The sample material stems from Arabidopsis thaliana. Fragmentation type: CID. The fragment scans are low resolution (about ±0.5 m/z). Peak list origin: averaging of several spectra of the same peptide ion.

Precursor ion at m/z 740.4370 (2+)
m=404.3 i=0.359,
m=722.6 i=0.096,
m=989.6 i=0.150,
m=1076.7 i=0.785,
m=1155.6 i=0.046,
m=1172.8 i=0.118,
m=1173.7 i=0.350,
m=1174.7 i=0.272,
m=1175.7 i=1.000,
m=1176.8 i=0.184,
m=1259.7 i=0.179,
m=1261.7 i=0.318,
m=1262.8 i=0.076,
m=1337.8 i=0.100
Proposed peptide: (+304.21)-VSFYVEK(+304.21) [fairly high]
Modified residues: an iTRAQ 8-plex tag on the N-terminus and an iTRAQ 8-plex tag on K7
Calculated mass: 1478.8594 Da
Explained intensity: 32%
Protein: Probable sucrose-phosphatase 2 (SPP2, Q9SJ66)
Stretches of unproven order: F3-K7
Fragment ions: 404.3 is b1 | 989.6 is y5 | 1076.7 is y6